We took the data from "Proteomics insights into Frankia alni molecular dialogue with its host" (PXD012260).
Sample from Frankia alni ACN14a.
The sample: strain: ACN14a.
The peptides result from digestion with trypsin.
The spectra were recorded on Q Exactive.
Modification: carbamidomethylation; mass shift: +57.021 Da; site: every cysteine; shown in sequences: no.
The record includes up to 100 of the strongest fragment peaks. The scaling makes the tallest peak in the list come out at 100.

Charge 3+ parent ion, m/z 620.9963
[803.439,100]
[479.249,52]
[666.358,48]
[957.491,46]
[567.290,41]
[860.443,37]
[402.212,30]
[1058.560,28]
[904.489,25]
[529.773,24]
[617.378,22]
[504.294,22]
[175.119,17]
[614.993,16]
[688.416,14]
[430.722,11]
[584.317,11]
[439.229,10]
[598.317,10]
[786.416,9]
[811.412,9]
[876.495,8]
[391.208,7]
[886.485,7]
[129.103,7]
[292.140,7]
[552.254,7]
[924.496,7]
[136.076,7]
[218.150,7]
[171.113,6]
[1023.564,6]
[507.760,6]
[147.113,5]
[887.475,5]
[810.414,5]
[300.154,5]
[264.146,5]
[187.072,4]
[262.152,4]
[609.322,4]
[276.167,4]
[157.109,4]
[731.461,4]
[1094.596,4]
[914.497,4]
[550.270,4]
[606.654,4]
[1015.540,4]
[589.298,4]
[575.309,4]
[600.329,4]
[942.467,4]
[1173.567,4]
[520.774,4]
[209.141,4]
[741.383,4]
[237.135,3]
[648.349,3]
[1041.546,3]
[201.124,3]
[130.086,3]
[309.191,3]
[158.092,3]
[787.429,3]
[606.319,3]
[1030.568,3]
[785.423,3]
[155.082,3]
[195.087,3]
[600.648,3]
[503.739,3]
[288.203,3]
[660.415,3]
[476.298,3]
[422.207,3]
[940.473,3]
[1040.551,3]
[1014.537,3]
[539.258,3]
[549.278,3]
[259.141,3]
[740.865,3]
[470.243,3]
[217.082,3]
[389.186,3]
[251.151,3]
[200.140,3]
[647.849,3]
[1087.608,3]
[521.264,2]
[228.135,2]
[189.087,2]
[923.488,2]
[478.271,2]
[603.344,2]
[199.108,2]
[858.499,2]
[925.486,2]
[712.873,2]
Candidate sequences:
1. RSFILADTPGHVQYTR (prob. 99%)
Molecular formula: C83H129N25O24 | Monoisotopic mass: 1859.9642 Da | Error: +1.5 ppm | Bonds covered: 13 of 15 | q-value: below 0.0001 | Protein: sulfate adenylyltransferase (cysN, Q0RNX8) | Location: 82-97 | Precursor neutral mass: 1859.967 Da
Peak identities: Y immonium (136.076), int(PG) (155.082), y1-H2O (157.109), y1-NH3 (158.092), int(TP-CO) (171.113), y1 (175.119), int(AD) (187.072), int(DT-CO) (189.087), int(GH) (195.087), int(TP) (199.108), int(VQ-CO) (200.140), int(HV-CO) (209.141), int(DT) (217.082), int(VQ) (228.135), int(HV) (237.135), y2-NH3 (259.141), y2 (276.167), int(PGH) (292.140), int(LAD) (300.154), b5++ (309.191), b3 (391.208), y6++ (402.212), y3-NH3 (422.207), y7++ (430.722), y3 (439.229), y8-H2O++ (470.243), a4 (476.298), y8++ (479.249), b4 (504.294), y9++ (529.773), y4-H2O (549.278), y4 (567.290), b11++ (598.317), prec-H2O+++ (614.993), b5 (617.378), b12++ (647.849), y5-H2O (648.349), y5 (666.358), b6 (688.416), b7-NH3 (786.416), b7 (803.439), y7 (860.443), a8 (876.495), b8-H2O (886.485), b8 (904.489), y8-NH3 (940.473), y8 (957.491), a10 (1030.568), b10-H2O (1040.551), b10-NH3 (1041.546), b10 (1058.560), y10 (1173.567)